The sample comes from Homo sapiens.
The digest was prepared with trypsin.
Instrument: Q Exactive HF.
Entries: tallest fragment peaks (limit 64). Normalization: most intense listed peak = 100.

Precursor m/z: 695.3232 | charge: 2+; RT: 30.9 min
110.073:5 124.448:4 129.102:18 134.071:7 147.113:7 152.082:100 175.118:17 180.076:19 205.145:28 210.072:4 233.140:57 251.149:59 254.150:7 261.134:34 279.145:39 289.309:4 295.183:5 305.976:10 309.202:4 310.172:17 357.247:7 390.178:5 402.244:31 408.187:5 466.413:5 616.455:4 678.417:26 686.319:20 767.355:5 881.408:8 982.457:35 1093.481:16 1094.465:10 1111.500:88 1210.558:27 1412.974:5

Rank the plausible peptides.
(ac)-HVETNSYDVQR (0.85)

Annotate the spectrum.
152.082,a1
1111.500,y9
251.149,a2
279.145,b2
982.457,y8
261.134,b2-H2O
402.244,y3
1210.558,y10
686.319,precursor-H2O++
180.076,b1
175.118,y1
1093.481,y9-H2O
1094.465,y9-NH3
881.408,y7
390.178,b3-H2O
408.187,b3
110.073,immonium H

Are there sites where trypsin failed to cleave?
Missed cleavages: none.

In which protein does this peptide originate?
Villin-1 (VIL1, P09327), residues 128 to 138.

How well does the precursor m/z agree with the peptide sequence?
The mass error is -0.2 ppm, as the calculated m/z is 695.3233.